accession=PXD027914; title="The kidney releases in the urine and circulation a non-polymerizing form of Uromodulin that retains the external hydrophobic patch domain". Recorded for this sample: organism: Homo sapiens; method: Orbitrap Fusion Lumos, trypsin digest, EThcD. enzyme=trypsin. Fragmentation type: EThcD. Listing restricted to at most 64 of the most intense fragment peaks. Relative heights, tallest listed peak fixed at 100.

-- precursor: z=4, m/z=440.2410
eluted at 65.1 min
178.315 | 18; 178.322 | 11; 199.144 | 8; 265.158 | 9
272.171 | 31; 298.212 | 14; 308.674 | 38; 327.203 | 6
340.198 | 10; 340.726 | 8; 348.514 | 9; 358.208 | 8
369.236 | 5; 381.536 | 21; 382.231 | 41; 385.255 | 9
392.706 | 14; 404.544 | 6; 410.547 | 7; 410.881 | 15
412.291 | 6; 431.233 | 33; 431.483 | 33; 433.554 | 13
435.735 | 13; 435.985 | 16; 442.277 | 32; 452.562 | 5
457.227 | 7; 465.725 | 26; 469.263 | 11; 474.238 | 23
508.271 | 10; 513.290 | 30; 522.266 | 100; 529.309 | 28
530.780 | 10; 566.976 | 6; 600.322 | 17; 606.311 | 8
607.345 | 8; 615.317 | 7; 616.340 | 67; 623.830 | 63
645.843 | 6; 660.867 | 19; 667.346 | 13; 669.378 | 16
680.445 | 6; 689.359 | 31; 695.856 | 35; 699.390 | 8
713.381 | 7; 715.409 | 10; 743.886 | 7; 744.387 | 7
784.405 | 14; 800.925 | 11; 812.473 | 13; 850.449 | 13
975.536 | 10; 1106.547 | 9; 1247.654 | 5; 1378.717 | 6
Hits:
  RAHSVTDYLISSGVPR | high
Molecular formula: C76H124N24O24
Mass error: +7.3 ppm
Intensity explained: 40%
Backbone bonds with an ion: 8 of 15
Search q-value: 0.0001
Precursor neutral mass: 1756.935 Da
Order not fixed by the main ion series: R1-H3, V5-T6, I10-V14
Peak assignments: y2 = 272.17; y7 = 715.41; y7^2 = 358.21; z7 = 699.39; z8 = 812.47; z9 = 975.54; z12^2 = 645.84; z13^2 = 689.36; b8^2 = 465.73; b9^2 = 522.27; b9^3 = 348.51; b14^2 = 743.89; c3 = 382.23; c4 = 469.26; c6 = 669.38; c7 = 784.41; c7^2 = 392.71; c8^2 = 474.24; c9^2 = 530.78; c15^2 = 800.93; z13+1 = 1378.72; parent-18^4 = 435.74; parent-17^4 = 435.99; b14^2 iso1 = 744.39